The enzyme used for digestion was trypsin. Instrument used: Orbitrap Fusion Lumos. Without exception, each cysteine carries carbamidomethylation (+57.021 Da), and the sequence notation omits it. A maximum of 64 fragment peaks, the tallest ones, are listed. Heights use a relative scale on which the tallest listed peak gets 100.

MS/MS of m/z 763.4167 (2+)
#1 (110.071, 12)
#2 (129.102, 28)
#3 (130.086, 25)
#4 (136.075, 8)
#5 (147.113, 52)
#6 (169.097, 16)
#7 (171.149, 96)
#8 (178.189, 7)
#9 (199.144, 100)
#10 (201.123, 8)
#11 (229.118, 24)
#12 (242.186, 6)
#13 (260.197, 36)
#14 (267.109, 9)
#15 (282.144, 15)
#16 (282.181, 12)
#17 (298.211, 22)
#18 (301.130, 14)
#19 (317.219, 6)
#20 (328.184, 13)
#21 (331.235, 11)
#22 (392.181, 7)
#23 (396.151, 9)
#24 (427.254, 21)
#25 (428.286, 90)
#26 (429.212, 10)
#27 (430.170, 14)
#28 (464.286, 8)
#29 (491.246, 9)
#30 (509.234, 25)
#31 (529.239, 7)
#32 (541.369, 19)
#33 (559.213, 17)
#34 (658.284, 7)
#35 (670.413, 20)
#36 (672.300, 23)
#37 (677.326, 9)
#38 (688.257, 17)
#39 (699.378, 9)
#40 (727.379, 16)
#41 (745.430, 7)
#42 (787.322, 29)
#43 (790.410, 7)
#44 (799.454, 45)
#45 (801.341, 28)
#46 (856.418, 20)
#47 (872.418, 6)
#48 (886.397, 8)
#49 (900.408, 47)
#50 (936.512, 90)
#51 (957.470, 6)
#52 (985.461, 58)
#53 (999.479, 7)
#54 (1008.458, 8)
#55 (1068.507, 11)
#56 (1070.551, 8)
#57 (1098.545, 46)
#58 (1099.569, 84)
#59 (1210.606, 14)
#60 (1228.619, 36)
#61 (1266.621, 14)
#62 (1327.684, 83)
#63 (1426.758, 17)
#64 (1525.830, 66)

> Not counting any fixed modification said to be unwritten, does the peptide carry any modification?
Modifications to report: none.

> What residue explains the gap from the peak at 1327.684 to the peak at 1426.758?
The distance between the peaks is 99.074, which fits the residue mass of valine (V), 99.068.

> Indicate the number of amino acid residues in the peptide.
Peptide length = 13 residues.

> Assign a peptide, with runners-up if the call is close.
VVVEYHEELPALK
Match confidence: confident, 99%

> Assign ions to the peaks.
110.071  imm H
129.102  y1-H2O
130.086  y1-NH3
136.075  imm Y
147.113  y1
169.097  PA internal
171.149  a2
199.144  b2
201.123  VE-CO internal
229.118  VE internal
242.186  y2-H2O
260.197  y2
267.109  HE internal
282.181  LPA internal
298.211  b3
301.130  YH internal
328.184  VVE internal
331.235  y3
392.181  VEY internal
396.151  HEE internal
427.254  b4
428.286  y4
430.170  EYH internal
491.246  VVEY internal
509.234  HEEL internal
529.239  VEYH internal
541.369  y5
559.213  EYHE internal
670.413  y6
699.378  a6
727.379  b6
799.454  y7
856.418  b7
936.512  y8
957.470  a8
985.461  b8
1070.551  a9
1098.545  b9
1099.569  y9
1210.606  y10-H2O
1228.619  y10
1327.684  y11
1426.758  y12
1525.830  precursor